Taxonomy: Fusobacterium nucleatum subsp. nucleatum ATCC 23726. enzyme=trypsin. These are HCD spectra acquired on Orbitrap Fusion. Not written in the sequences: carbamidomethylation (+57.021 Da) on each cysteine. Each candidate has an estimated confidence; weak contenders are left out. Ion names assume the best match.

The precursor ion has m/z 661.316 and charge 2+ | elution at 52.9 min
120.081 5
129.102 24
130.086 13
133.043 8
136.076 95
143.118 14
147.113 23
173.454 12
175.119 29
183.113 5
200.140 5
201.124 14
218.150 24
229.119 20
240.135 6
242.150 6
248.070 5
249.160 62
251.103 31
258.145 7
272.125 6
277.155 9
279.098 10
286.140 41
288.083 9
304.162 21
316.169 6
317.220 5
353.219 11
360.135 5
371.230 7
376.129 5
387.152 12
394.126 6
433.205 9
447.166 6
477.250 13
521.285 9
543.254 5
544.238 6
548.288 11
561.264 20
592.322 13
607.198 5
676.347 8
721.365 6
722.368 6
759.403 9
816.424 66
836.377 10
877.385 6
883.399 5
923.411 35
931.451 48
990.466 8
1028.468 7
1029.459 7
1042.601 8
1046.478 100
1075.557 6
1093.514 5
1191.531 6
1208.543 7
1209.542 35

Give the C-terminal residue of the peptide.
Lysine, i.e. K.

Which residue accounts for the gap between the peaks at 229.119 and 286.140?
Subtraction gives 57.021, which matches the residue mass of glycine (G) (57.021).

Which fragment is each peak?
mz,ion
147.113,y1 +K
218.150,y2 +A
317.220,y3 +V
477.250,y4 +C
548.288,y5 +A
676.347,y6 +Q
836.377,y7 +C
923.411,y8 +S
1093.514,y10 +GI
1208.543,y11 +D
229.119,b2 +ID
286.140,b3 +G
129.102,y1-H2O
130.086,y1-NH3
200.140,y2-H2O
201.124,a2
258.145,a3
360.135,internal CQA
376.129,internal SCQ
447.166,internal SCQA
133.043,imm C(cam)

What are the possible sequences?
IDGISCQACVAK
Assignment confidence: almost certain

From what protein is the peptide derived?
Copper-exporting ATPase (HMPREF0397_0396, D5RB11), residues 26 to 37.

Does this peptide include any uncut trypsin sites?
None were missed.

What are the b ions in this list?
b2 and b3.